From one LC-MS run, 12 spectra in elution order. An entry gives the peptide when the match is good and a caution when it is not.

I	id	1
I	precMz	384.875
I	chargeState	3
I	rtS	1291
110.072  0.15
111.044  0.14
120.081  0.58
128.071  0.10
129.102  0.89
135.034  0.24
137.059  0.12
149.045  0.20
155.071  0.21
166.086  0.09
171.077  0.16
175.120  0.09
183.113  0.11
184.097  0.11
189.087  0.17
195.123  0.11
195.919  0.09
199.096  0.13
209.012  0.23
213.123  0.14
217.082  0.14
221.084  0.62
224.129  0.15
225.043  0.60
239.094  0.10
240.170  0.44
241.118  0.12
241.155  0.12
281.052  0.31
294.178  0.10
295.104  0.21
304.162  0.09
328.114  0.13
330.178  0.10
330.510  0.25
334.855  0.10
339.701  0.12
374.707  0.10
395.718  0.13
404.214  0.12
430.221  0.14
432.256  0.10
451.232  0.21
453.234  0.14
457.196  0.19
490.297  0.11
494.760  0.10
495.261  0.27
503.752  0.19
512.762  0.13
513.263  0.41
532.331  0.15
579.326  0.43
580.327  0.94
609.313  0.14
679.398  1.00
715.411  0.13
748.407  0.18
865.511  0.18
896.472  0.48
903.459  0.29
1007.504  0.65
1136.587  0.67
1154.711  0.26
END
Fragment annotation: no assignments
Candidates, best first: unidentified

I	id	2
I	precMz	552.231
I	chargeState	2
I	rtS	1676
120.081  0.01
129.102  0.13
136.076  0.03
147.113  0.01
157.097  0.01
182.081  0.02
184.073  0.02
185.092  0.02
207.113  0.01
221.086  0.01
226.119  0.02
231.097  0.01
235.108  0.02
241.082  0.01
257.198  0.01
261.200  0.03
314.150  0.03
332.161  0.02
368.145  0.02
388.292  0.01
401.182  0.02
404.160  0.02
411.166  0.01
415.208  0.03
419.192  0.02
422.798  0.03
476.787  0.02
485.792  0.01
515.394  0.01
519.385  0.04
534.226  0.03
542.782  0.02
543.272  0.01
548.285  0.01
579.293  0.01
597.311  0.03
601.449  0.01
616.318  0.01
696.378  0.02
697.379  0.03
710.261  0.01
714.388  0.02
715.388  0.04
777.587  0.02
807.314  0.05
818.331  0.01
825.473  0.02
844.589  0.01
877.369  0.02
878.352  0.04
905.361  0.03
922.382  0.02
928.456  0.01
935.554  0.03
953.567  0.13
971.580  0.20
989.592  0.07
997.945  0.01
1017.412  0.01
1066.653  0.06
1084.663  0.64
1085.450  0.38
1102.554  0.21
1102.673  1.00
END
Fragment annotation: no assignments
Candidates, best first: unidentified

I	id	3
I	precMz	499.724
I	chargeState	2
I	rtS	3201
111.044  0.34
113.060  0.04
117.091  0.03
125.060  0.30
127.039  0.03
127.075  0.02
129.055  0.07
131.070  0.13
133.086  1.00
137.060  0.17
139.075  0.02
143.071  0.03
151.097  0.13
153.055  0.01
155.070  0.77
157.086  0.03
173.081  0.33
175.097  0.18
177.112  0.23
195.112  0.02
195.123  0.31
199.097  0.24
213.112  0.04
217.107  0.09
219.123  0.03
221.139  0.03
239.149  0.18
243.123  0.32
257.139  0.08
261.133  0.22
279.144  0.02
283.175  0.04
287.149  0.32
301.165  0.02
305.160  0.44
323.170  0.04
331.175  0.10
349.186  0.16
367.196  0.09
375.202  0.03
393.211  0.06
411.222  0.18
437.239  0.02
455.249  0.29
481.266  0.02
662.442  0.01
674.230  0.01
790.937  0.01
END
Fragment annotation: no assignments
Candidates, best first: no reliable match

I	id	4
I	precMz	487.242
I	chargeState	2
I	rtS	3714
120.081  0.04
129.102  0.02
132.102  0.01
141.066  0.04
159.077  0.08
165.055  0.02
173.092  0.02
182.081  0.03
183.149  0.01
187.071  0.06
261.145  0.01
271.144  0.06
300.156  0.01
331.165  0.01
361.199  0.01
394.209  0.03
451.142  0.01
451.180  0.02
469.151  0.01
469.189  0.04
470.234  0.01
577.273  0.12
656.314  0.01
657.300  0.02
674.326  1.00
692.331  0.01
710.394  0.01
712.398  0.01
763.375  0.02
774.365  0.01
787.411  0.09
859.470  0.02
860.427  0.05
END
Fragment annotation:
| m/z | ion |
|---|---|
| 159.077 | a2 |
| 187.071 | b2 |
| 300.156 | b3 |
| 361.199 | y2 |
| 394.209 | y6^2 |
| 470.234 | internal PSER |
| 577.273 | y4 |
| 656.314 | y5-H2O |
| 657.300 | y5-NH3 |
| 674.326 | y5 |
| 787.411 | y6 |
Candidates, best first: {"GELPSERW": "90%"}
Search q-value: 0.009 | Order taken from the database: G1-E2, S5-E6, R7-W8

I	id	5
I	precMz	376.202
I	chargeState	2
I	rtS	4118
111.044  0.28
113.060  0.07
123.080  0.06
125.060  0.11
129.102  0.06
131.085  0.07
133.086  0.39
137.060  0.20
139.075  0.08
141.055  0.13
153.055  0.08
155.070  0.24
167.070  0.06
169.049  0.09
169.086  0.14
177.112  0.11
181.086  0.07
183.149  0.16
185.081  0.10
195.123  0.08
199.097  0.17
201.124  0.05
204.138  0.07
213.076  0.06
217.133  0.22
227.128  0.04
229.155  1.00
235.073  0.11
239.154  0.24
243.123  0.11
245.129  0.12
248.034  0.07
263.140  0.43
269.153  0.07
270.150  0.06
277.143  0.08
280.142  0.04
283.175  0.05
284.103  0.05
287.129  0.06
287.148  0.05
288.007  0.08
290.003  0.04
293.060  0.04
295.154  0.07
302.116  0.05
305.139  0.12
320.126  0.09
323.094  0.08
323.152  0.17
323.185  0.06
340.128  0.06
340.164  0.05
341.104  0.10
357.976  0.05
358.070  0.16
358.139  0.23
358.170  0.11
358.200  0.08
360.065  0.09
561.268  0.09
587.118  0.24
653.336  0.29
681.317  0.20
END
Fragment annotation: no assignments
Candidates, best first: none found

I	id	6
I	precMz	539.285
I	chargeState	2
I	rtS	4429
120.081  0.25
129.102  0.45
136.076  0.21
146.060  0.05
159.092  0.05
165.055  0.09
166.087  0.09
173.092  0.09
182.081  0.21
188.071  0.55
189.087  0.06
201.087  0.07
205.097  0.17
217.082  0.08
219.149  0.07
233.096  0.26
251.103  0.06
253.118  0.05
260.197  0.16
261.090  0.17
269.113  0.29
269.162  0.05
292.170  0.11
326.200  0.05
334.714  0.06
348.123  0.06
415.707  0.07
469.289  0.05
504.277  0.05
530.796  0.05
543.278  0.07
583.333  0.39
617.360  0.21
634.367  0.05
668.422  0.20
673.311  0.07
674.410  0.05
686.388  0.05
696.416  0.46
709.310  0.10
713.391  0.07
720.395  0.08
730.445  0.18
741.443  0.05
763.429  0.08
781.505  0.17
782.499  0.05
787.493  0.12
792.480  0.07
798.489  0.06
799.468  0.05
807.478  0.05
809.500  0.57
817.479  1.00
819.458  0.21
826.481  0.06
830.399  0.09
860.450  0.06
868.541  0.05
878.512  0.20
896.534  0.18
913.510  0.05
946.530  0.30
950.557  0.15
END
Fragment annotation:
| m/z | ion |
|---|---|
| 233.096 | a2 |
| 261.090 | b2 |
| 348.123 | b3 |
| 504.277 | y4 |
| 617.360 | y5 |
| 730.445 | y6 |
| 799.468 | y7-H2O |
| 817.479 | y7 |
| 946.530 | y8 |
Candidates, best first: {"MESIIRSEL": "98%"}
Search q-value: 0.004 | Order taken from the database: R6-L9
Probable second peptide in the scan: KYITDVVKL/2 at m/z 539.83, with y2 260.197, y6 674.410, b6 720.395, y7 787.493, b7 819.458, y8 950.557

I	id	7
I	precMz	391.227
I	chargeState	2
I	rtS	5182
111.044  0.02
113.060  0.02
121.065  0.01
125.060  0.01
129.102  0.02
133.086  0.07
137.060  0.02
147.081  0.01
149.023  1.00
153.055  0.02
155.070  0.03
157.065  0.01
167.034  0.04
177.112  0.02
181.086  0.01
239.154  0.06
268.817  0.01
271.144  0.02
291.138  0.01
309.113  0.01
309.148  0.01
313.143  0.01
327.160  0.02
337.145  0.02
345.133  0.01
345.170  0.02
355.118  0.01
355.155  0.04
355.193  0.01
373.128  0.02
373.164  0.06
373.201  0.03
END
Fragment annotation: no assignments
Candidates, best first: no peptide assigned

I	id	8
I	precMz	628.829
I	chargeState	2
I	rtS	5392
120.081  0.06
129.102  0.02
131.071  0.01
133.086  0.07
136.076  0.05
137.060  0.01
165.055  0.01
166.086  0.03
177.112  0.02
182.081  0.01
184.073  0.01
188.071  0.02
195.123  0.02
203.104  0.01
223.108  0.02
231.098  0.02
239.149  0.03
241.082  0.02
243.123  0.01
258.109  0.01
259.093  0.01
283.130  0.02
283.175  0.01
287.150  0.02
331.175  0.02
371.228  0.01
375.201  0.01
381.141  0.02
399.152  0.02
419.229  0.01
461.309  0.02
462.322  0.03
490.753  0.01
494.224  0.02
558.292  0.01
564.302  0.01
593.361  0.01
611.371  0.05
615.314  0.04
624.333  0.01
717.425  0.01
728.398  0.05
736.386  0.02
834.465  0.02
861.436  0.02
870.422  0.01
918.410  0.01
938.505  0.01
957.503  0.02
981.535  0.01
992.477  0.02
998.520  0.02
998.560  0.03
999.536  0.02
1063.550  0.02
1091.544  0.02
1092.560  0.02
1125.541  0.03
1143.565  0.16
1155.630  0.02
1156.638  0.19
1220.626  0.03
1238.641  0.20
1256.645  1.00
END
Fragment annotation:
| m/z | ion |
|---|---|
| 120.081 | immonium F |
| 136.076 | immonium Y |
| 182.081 | y1 |
| 241.082 | b2-NH3 |
| 258.109 | b2 |
| 283.130 | y2 |
| 399.152 | b4-NH3 |
| 558.292 | y4 |
| 615.314 | y5 |
| 624.333 | b6-H2O |
| 728.398 | y6 |
| 957.503 | b9-NH3 |
| 981.535 | y9-H2O |
| 1256.645 | precursor |
Candidates, best first: {"QEGTLLGKFTY": "90%"}
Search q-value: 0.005 | Order taken from the database: Q1-E2, G3-L5, K8-F9

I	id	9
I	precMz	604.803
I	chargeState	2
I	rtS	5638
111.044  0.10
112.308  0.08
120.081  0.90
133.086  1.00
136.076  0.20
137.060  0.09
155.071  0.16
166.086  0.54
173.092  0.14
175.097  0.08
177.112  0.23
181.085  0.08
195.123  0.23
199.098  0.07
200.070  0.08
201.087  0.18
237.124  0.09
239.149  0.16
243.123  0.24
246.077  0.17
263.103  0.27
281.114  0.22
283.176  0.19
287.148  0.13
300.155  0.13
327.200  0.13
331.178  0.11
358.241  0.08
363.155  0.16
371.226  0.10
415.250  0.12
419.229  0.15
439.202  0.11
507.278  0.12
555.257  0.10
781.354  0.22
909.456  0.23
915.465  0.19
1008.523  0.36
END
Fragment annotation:
| m/z | ion |
|---|---|
| 120.081 | immonium F |
| 166.086 | y1 |
| 173.092 | a2 |
| 201.087 | b2 |
| 263.103 | y2-H2O |
| 281.114 | y2 |
| 300.155 | b3 |
| 909.456 | y7 |
| 1008.523 | y8 |
Candidates, best first: {"AEVEVRMIDF": "80%"}

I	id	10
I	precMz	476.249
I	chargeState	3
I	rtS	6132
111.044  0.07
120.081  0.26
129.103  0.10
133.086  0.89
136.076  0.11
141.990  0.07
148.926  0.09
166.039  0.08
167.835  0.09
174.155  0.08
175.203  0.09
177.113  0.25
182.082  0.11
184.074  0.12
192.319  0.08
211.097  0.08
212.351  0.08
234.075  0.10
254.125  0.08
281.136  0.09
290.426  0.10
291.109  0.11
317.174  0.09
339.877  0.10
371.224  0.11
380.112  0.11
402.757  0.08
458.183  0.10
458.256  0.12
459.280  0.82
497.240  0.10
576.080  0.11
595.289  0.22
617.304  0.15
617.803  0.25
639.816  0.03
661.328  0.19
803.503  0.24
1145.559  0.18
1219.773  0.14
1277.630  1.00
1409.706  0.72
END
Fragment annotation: no assignments
Candidates, best first: no confident match

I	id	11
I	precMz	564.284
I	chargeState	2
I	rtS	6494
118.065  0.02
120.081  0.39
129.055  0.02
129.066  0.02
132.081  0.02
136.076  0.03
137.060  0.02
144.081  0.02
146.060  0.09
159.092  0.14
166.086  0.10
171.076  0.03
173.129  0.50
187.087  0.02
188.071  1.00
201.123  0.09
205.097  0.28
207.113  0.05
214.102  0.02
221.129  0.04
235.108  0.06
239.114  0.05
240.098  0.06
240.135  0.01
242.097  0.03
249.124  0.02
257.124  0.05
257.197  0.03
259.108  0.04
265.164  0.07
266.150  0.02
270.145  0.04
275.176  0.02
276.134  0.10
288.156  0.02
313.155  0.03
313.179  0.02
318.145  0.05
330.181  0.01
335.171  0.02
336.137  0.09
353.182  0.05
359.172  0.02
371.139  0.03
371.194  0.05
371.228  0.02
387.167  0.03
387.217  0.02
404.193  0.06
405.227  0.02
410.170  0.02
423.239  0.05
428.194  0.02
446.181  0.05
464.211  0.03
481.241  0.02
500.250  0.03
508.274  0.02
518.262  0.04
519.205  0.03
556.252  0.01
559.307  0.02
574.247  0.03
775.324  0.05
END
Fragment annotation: no assignments
Candidates, best first: no peptide assigned

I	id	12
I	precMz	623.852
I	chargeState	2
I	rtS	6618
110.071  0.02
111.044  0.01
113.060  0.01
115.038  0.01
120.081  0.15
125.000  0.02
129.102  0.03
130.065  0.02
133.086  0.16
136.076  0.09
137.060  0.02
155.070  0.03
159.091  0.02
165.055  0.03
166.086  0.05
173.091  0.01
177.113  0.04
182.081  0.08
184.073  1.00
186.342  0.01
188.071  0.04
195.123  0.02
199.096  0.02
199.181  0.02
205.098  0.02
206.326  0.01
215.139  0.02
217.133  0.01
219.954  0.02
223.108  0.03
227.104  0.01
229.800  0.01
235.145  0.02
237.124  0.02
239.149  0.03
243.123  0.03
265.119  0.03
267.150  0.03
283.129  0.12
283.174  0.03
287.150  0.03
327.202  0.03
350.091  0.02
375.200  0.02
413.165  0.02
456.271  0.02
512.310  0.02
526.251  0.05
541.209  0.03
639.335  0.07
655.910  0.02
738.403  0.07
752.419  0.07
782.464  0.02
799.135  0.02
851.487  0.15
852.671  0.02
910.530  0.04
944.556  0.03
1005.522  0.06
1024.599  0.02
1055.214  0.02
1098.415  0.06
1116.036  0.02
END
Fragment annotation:
| m/z | ion |
|---|---|
| 136.076 | immonium Y |
| 182.081 | y1 |
| 265.119 | y2-H2O |
| 283.129 | y2 |
| 526.251 | b5 |
| 639.335 | b6 |
| 752.419 | b7 |
| 851.487 | b8 |
Candidates, best first: {"IPEGEILVITY": "98%"}
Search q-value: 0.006 | Order taken from the database: I1-E5

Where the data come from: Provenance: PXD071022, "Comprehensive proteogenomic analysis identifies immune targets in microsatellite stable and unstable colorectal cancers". Sample organism: Homo sapiens. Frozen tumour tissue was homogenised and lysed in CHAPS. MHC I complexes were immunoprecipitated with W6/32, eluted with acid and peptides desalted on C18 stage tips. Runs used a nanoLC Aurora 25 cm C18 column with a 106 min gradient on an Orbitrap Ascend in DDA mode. Experimental condition: material: primary tumor tissue (sigmoid colon); clinical group: colon adenocarcinoma; extract: HLA class I peptides (W6/32 immunoprecipitation). Digestion enzyme: none used. Instrument for these spectra: Orbitrap Ascend.